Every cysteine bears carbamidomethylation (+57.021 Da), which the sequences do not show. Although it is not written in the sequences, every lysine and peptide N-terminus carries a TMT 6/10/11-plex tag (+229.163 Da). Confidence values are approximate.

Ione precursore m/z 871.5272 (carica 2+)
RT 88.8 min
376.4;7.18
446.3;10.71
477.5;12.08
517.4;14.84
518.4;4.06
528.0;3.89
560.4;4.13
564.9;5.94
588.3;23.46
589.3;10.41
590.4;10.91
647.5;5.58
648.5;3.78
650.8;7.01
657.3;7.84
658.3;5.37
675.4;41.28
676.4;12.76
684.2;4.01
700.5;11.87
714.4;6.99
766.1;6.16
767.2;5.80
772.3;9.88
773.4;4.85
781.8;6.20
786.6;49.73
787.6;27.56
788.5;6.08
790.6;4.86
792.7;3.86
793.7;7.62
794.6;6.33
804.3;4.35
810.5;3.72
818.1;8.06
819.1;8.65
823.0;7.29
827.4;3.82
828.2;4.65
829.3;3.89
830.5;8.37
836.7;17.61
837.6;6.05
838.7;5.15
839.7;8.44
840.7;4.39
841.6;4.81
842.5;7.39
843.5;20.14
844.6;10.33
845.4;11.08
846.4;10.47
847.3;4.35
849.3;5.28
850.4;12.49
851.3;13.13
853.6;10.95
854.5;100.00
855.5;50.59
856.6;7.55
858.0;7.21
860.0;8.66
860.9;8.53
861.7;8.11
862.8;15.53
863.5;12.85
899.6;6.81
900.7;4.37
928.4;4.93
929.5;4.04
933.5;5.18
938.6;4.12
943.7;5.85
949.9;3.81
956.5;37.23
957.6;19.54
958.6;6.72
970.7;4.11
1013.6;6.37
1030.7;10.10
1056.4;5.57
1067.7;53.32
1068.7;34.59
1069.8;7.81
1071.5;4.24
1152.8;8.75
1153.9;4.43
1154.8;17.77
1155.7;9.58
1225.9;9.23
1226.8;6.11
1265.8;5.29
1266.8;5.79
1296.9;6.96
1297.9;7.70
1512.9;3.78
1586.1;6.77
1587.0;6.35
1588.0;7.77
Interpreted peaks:
mz,ion
376.4,y_1 +K
477.5,y_2 +T
590.4,y_3 +I
786.6,y_5 +PV
899.6,y_6 +L
970.7,y_7 +A
1067.7,y_8 +P
1154.8,y_9 +S
1225.9,y_10 +A
1296.9,y_11 +A
446.3,b_2 +SE
517.4,b_3 +A
588.3,b_4 +A
675.4,b_5 +S
843.5,b_7 +PA
956.5,b_8 +L
1152.8,b_10 +PV
1265.8,b_11 +I
657.3,b_5-H2O
938.6,b_8-H2O
560.4,a_4
647.5,a_5
862.8,prec-H2O++
518.4,b_3 isotope
589.3,b_4 isotope
676.4,b_5 isotope
787.6,y_5 isotope
844.6,b_7 isotope
900.7,y_6 isotope
957.6,b_8 isotope
1068.7,y_8 isotope
1153.9,b_10 isotope
1155.7,y_9 isotope
1226.8,y_10 isotope
First choice: SEAASPALPVITK
How sure: confident, 99%
Runners-up: none
PTMs: only the fixed ones
Molecular formula: C73[13C]8H138N16[15N]2O23
Calculated monoisotopic mass: 1741.0391 Da
Precursor error: +0.4 ppm
Matched intensity: 47%
Source protein: Forkhead box protein C2 (FOXC2, Q99958)
Species: Homo sapiens
Measured neutral mass: 1741.040 Da
Residues whose order the peaks leave open: S1-E2, P9-V10

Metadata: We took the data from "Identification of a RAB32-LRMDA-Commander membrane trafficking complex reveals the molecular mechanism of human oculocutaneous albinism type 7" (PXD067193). Species: Homo sapiens. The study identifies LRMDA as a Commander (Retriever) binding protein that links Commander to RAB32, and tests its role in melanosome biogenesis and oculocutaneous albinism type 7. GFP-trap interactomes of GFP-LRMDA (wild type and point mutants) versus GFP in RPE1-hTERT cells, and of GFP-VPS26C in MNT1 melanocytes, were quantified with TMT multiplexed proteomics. Conditions of this sample: material: GFP-trap pulldown from cultured cells; treatment: GFP-trap pull-down; method: TMT 10plex, high-pH fractionated, SPS-MS3, Proteome Discoverer result file. Peptides were produced with trypsin as the protease. Fragmentation = CID. Low-resolution MS/MS; allow 0.5 m/z on fragment masses.